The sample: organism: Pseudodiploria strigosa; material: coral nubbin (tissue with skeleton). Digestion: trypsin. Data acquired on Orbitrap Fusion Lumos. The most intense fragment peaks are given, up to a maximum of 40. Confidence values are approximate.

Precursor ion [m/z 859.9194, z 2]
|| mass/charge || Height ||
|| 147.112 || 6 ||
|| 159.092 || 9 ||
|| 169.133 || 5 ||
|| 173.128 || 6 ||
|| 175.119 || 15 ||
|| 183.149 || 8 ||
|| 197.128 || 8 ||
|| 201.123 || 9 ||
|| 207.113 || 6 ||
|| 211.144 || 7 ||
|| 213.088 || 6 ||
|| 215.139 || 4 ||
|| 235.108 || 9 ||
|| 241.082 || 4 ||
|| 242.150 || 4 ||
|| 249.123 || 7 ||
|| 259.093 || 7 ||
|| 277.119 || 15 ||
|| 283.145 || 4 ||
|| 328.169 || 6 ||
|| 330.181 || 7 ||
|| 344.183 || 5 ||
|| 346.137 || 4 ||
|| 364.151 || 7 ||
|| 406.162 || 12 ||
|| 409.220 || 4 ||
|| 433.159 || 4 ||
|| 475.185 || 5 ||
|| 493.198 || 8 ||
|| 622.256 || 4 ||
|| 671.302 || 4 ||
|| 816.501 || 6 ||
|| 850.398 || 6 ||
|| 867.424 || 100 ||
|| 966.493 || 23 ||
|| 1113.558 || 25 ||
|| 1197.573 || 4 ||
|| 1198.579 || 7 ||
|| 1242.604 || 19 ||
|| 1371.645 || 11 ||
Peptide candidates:
1) ISFEEFVPVMMSFR, 0.99
Precursor mass error: +2.0 ppm
Explained intensity: 78%
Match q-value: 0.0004
Neutral mass: 1717.824 Da
Stretches of unproven order: I1-S2, P8-V9, S12-F13
Peaks accounted for:
169.133: internal VP-28
173.128: a_2
175.119: y_1
197.128: internal VP
201.123: b_2
207.113: internal SF-28
235.108: internal SF
241.082: internal EE-18
249.123: internal FE-28
259.093: internal EE
277.119: internal FE
328.169: internal PVM
330.181: b_3-18
346.137: internal SFE-18
364.151: internal SFE
406.162: internal FEE
409.220: y_3
671.302: y_5
850.398: y_7-17
867.424: y_7
966.493: y_8
1113.558: y_9
1242.604: y_10
1371.645: y_11